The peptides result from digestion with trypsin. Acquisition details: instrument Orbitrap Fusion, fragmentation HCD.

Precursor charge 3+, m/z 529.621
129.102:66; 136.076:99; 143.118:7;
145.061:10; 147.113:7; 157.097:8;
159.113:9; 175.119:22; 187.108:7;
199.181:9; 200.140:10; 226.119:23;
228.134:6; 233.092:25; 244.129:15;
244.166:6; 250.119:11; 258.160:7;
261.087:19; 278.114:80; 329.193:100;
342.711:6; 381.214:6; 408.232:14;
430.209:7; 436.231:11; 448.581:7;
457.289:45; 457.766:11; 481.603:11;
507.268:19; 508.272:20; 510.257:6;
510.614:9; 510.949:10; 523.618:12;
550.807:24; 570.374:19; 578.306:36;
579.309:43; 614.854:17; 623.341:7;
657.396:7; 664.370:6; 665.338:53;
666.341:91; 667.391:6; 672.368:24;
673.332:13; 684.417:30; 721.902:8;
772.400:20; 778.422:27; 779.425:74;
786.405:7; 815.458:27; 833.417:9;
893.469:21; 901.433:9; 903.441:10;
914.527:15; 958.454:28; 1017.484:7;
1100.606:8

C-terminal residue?
Arginine, R.

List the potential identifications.
#1 GSVDKWVMNIKPGR: secure

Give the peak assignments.
175.119: y(1); 329.193: y(3); 457.289: y(4); 570.374: y(5); 684.417: y(6); 342.711: y(6)++; 815.458: y(7); 408.232: y(7)++; 914.527: y(8); 457.766: y(8)++; 1100.606: y(9); 550.807: y(9)++; 614.854: y(10)++; 672.368: y(11)++; 448.581: y(11)+++; 721.902: y(12)++; 481.603: y(12)+++; 510.614: y(13)+++; 145.061: b(2); 244.129: b(3); 673.332: b(6); 772.400: b(7); 903.441: b(8); 1017.484: b(9); 667.391: y(6)-NH3; 226.119: b(3)-H2O; 523.618: p-H2O+++; 430.209: internal DKW; 510.949: y(13)+++ iso1
Probably mixed in: YNLSAAFNR (2+, m/z 528.27): 278.114: b(2); 436.231: y(3); 507.268: y(4); 578.306: y(5); 665.338: y(6); 778.422: y(7)